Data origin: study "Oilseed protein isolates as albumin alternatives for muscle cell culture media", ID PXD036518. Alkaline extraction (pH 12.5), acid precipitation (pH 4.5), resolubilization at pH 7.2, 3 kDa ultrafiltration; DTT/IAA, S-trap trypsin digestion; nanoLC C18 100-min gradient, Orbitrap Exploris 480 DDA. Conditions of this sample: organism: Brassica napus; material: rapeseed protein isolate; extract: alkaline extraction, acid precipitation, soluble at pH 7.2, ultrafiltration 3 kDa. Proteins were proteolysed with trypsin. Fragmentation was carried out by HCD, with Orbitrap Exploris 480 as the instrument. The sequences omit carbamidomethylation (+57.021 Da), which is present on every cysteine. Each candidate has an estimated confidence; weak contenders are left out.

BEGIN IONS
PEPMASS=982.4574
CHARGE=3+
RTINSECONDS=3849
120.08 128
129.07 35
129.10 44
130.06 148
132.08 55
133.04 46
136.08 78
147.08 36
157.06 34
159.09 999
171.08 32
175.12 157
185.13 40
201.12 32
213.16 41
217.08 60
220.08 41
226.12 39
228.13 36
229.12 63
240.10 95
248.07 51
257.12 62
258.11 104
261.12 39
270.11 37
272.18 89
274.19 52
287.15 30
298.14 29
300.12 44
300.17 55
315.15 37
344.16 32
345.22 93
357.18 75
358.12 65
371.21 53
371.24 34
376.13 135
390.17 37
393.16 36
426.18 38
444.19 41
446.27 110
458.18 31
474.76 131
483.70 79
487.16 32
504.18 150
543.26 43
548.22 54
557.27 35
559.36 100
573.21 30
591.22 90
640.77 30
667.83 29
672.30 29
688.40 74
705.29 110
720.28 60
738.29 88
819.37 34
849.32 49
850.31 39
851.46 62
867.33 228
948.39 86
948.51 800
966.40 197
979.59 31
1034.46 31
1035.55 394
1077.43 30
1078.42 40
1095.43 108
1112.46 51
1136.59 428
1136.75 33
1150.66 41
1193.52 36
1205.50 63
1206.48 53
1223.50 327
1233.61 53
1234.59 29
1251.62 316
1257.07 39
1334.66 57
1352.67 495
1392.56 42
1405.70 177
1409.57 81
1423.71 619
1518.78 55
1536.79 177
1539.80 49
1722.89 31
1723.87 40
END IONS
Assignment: CSQQSFEVEQWLATDTSPYELTAVR (99%)
Formula: C128H193N33O45S
Monoisotopic mass: 2944.3549 Da
Matched intensity: 86%
Cleavages seen: 23 of 24
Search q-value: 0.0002
Assigned peaks: [(120.08, "immonium F"), (133.04, "a1"), (136.08, "immonium Y"), (159.09, "immonium W"), (175.12, "y1"), (185.13, "LA internal"), (201.12, "EV-CO internal"), (217.08, "TD internal"), (220.08, "a2"), (229.12, "EV internal"), (240.10, "EQ-H2O internal"), (248.07, "b2"), (257.12, "QQ internal"), (258.11, "EQ internal"), (261.12, "PY internal"), (272.18, "WL-CO internal"), (274.19, "y2"), (287.15, "QW-CO internal"), (300.17, "WL internal"), (315.15, "QW internal"), (344.16, "SQQ internal"), (345.22, "y3"), (357.18, "VEQ internal"), (358.12, "b3-H2O"), (371.21, "WLA internal"), (376.13, "b3"), (390.17, "PYE internal"), (426.18, "EQW-H2O internal"), (444.19, "EQW internal"), (446.27, "y4"), (474.76, "y8^2"), (487.16, "b4-NH3"), (504.18, "b4"), (557.27, "EQWL internal"), (559.36, "y5"), (573.21, "b5-H2O"), (591.22, "b5"), (667.83, "y12-H2O^2"), (688.40, "y6"), (720.28, "b6-H2O"), (738.29, "b6"), (849.32, "b7-H2O"), (850.31, "b7-NH3"), (851.46, "y7"), (867.33, "b7"), (948.39, "b8-H2O"), (948.51, "y8"), (966.40, "b8"), (1035.55, "y9"), (1077.43, "b9-H2O"), (1078.42, "b9-NH3"), (1095.43, "b9"), (1136.59, "y10"), (1205.50, "b10-H2O"), (1206.48, "b10-NH3"), (1223.50, "b10"), (1233.61, "y11-H2O"), (1234.59, "y11-NH3"), (1251.62, "y11"), (1334.66, "y12-H2O"), (1352.67, "y12"), (1392.56, "b11-NH3"), (1405.70, "y13-H2O"), (1409.57, "b11"), (1423.71, "y13"), (1518.78, "y14-H2O"), (1536.79, "y14")]